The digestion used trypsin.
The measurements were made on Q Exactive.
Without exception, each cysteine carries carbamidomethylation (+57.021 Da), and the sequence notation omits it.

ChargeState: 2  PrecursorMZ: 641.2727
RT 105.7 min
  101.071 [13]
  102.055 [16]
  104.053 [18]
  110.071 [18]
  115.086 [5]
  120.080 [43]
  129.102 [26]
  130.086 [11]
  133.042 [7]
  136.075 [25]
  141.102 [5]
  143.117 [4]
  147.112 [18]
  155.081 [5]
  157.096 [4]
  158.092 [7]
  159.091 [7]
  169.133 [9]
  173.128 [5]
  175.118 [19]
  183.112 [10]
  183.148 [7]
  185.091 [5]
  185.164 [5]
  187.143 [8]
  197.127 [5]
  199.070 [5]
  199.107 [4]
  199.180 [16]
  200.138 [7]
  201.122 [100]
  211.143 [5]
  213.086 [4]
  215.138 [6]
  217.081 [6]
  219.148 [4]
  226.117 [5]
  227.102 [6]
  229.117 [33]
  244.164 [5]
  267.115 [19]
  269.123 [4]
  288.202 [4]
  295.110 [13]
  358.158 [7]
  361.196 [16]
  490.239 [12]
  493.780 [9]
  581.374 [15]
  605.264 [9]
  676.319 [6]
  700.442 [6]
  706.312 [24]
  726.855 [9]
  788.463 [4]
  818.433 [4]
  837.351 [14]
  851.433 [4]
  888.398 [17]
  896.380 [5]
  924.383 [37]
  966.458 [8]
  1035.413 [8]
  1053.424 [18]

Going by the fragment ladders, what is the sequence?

In neutral form, the 2+ precursor at m/z 641.2727 has a mass of 1280.531 Da.

y fragments, read from the C-terminus, starting with one water and one proton (19.018):
y1 175.118: +156.100 = R
y2 361.196: +186.078 = W
y3 490.239: +129.043 = E
y4 605.264: +115.025 = D
y5 706.312: +101.048 = T
y6 837.351: +131.039 = M
y7 924.383: +87.032 = S
y8 1053.424: +129.041 = E
Remainder from the last y ion to MH+: 228.11 = a gap consistent with D + L/I, or E + V

b series, read from the N-terminus, beginning at a proton (1.007):
b2 229.117: +228.110 = a gap consistent with D + L/I, or E + V, or M + P
b3 358.158: +129.041 = E

These singly charged ions give only part of the sequence: (228.110 Da)ESMTDEWR.

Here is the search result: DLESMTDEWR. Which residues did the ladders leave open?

228.110: DL, 228.111 by calculation
The peptide's calculated mass is 1280.534 Da.

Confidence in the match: near certain
Fragment annotation:
immonium E 102.055
immonium M 104.053
y1-NH3 158.092
immonium W 159.091
y1 175.118
int(ES-H2O) 199.070
a2 201.122
int(ES) 217.081
b2 229.117
b3 358.158
y2 361.196
y3 490.239
y4 605.264
y5 706.312
y6 837.351
y7 924.383
y8-H2O 1035.413
y8 1053.424